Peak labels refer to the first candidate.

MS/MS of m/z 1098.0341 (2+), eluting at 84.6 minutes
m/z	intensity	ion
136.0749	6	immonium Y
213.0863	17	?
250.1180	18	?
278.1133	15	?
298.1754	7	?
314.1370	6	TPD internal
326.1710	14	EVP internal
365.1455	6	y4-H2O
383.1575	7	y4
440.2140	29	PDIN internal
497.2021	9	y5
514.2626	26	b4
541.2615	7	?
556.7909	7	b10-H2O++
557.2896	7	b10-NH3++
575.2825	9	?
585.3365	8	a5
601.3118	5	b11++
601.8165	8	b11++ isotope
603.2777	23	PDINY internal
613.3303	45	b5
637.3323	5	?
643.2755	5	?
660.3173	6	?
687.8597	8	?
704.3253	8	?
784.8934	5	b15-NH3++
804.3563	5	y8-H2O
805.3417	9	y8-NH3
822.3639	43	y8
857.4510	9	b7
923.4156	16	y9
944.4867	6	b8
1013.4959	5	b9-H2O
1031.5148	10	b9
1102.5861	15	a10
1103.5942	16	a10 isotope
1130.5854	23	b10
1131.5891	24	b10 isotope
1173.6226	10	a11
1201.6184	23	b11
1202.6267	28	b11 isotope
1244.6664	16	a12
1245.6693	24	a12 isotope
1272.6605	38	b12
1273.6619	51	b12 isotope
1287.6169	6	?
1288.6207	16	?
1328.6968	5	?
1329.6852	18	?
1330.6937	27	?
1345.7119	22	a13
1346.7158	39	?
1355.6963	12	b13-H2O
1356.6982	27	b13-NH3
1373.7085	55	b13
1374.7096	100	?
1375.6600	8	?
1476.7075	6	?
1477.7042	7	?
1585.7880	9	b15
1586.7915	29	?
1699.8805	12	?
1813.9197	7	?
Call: ERVEVPFSSVAATPDINYGSG
Reliability: 99%
Could also be: none close
Modifications: none
Formula: C96H147N25O34
Calculated monoisotopic mass: 2194.0542 Da
Error: -0.3 ppm
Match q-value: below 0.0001
From protein: Plastid division protein PDV2 (KIW84_075564, A0A9D4VVP6)
Species: Pisum sativum
Precursor neutral mass: 2194.054 Da

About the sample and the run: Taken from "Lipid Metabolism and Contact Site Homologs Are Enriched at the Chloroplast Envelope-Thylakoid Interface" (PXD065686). The sample analysed here came from Lathyrus oleraceus. Recorded for this sample: material: chloroplast membrane fraction; extract: sucrose gradient membrane fraction, in-gel tryptic digest. Cleaved with trypsin. The spectra were recorded on Orbitrap Eclipse.